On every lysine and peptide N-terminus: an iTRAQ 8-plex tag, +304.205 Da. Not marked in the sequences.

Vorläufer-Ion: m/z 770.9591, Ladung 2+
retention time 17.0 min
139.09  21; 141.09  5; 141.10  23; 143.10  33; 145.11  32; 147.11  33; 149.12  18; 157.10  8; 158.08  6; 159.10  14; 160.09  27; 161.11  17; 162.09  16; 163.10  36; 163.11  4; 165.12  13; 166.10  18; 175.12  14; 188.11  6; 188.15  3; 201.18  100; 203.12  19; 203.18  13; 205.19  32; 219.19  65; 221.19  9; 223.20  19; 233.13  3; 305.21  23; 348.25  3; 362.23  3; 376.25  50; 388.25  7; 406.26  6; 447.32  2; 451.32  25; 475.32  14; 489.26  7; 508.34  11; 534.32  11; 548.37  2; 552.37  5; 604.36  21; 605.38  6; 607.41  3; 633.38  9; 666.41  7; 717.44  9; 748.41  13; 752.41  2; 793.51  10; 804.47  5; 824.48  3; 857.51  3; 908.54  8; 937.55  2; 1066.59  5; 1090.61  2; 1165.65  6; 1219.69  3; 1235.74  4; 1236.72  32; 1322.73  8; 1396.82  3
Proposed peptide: AVELSANTK (prob. 99%)
Theoretical neutral mass: 1539.9082 Da
Mass error: -2.9 ppm
Share of listed intensity explained: 20%
Bond coverage: 8 of 8
Protein match: Transketolase (A0A3Q1FBG6)
Location: 461-469
Protein's organism: Acanthochromis polyacanthus
Observed mass: 1539.904 Da
Residues the ladder does not order: none
Peaks accounted for:
451.32  y1+ +K
552.37  y2+ +T
666.41  y3+ +N
824.48  y5+ +SA
937.55  y6+ +L
1066.59  y7+ +E
1165.65  y8+ +V
376.25  b1+ +A
475.32  b2+ +V
604.36  b3+ +E
717.44  b4+ +L
804.47  b5+ +S
1090.61  b8+ +ANT
857.51  b6-H2O+
348.25  a1+
447.32  a2+
305.21  intact tag

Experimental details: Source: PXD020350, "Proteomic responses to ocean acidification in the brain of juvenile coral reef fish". Sample organism: Acanthochromis polyacanthus. Sample conditions: material: whole brain; time: juvenile, 5 weeks old; extract: protein, tryptic peptides, SCX fractionated; mixed channels: control and elevated CO2 (short-term, long-term, inter-generational) for sensitive and tolerant parental phenotypes. The enzyme used for digestion was trypsin. Measurements were performed with Q Exactive HF as the instrument.